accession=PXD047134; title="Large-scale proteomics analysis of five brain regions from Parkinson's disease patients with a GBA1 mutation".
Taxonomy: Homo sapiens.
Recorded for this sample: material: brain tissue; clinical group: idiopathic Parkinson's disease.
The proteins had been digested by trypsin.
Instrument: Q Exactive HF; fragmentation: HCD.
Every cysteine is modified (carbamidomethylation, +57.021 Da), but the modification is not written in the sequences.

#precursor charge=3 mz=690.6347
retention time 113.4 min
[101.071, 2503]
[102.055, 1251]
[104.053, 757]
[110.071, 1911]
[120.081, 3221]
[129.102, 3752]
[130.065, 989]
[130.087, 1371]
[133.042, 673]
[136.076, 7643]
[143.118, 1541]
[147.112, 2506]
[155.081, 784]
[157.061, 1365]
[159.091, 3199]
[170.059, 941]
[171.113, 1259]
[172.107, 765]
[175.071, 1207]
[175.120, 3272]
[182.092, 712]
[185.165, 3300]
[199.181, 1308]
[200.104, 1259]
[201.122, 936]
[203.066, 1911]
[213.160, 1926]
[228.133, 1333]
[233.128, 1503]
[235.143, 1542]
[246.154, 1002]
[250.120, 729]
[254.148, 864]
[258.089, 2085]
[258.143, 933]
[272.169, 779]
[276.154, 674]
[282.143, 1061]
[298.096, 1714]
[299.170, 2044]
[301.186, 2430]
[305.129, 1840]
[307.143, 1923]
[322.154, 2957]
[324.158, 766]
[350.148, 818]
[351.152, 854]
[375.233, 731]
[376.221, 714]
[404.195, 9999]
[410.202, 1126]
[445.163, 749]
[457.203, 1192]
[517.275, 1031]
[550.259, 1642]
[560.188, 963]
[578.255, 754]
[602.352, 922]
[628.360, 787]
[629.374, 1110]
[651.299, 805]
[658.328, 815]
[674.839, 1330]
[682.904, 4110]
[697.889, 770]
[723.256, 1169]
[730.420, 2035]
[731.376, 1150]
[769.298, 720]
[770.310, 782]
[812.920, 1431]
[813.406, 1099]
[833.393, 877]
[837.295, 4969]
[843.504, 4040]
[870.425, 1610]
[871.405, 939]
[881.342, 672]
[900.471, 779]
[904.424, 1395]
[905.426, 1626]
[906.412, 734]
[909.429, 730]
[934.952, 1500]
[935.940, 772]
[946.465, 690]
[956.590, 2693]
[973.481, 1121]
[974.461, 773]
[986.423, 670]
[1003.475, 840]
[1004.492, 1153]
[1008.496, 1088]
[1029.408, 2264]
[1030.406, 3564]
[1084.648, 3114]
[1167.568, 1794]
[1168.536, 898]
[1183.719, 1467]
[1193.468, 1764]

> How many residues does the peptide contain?
16 amino acid residues.

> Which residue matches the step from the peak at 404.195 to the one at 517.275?
Here the gap is 113.080, a match for leucine or isoleucine (L/I) with its residue mass of 113.084.

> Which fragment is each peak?
y1 +K 147.112 | y2 +C 307.143 | y3 +P 404.195 | y4 +I 517.275 | y8 973.481 | b2 +CH 298.096 | b3 +F 445.163 | b4 +D 560.188 | b5 +Y 723.256 | b6 +N 837.295 | y1-H2O 129.102 | y1-NH3 130.087 | a1 133.042 | int NDNL 457.203 | imm(H) 110.071 | imm(F) 120.081 | imm(Y) 136.076

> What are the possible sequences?
CHFDYNPYNDNLIPCK
Reliability: firm
Lower-ranked matches: -